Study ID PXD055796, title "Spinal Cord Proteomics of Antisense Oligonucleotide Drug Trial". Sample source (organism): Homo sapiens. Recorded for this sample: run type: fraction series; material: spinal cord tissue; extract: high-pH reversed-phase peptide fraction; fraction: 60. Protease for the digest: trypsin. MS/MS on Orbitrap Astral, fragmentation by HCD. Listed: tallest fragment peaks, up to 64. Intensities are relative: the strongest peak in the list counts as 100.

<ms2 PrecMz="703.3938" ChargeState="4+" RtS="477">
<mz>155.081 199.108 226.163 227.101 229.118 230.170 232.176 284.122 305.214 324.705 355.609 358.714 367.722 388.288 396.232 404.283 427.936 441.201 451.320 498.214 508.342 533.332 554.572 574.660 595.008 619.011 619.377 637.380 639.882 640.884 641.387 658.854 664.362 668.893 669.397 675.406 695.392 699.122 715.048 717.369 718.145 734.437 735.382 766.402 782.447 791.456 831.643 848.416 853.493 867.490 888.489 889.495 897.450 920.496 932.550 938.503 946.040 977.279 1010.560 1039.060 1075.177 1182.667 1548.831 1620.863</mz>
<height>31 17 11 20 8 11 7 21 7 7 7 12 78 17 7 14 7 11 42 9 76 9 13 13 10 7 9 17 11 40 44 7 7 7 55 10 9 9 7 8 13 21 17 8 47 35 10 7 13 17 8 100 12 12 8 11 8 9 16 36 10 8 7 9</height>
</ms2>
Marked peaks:
451.32 → y1 +K[+304.2071]
226.16 → y1²⁺
508.34 → y2 +G
637.38 → y3 +E
734.44 → y4 +P
367.72 → y4²⁺
791.46 → y5 +G
396.23 → y5²⁺
920.50 → y6 +E
404.28 → b1 +[+304.2071]-V
735.38 → b4 +ESD
640.88 → b6²⁺ +LK[+304.2071]
669.40 → b7²⁺ +G
782.45 → b9²⁺ +PE
889.50 → b11²⁺ +VD
946.04 → b12²⁺ +I
1010.56 → b13²⁺ +E
1039.06 → b14²⁺ +G
619.38 → y3-H2O
358.71 → y4-H2O²⁺
717.37 → b4-H2O
155.08 → internal GP
199.11 → internal PE-CO
227.10 → internal PE
229.12 → internal DL
284.12 → internal GPE
441.20 → internal PEVD
305.21 → whole tag
641.39 → b6²⁺ M+1
Top hit: [+304.2071]-VESDLK[+304.2071]GPEVDIEGPEGK[+304.2071], probability 99%
PTMs: a TMTpro tag on the N-terminus, a TMTpro tag on K6 and a TMTpro tag on K18; Precursor error: -2.5 ppm; Bond coverage: 12 of 17; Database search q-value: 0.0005; Protein match: Neuroblast differentiation-associated protein AHNAK (AHNAK, Q09666); Observed mass: 2809.546 Da; Residues the ladder does not order: E2-D4, L5-K6, P8-E9, V10-D11